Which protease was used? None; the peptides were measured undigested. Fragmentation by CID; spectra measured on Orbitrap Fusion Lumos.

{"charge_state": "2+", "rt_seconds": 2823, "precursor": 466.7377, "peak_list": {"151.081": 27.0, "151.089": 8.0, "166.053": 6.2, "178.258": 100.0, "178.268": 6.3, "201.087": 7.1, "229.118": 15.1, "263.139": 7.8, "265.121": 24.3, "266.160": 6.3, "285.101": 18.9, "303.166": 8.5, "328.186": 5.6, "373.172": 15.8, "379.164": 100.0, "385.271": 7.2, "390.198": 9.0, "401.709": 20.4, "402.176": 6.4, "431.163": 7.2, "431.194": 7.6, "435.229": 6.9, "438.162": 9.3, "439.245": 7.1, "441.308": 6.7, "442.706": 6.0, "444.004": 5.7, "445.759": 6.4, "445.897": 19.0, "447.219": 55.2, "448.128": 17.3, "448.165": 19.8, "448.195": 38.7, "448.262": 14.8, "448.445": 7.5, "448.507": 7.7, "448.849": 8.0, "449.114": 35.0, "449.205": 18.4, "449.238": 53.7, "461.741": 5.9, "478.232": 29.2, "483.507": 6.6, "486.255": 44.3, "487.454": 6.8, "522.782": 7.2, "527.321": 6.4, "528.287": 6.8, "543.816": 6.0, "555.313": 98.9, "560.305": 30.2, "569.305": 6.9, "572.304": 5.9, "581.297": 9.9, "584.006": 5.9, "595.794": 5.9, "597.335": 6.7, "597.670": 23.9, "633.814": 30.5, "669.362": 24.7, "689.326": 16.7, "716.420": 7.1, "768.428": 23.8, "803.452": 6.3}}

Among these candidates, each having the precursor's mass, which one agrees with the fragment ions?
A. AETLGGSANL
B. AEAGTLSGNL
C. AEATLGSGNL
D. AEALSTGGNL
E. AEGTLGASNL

C = AEATLGSGNL.

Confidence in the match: 99%
Assigned peaks:
m/z 303.166: y_3
m/z 390.198: y_4
m/z 447.219: y_5
m/z 560.305: y_6
m/z 201.087: b_2
m/z 373.172: b_4
m/z 486.255: b_5
m/z 229.118: y_2-NH3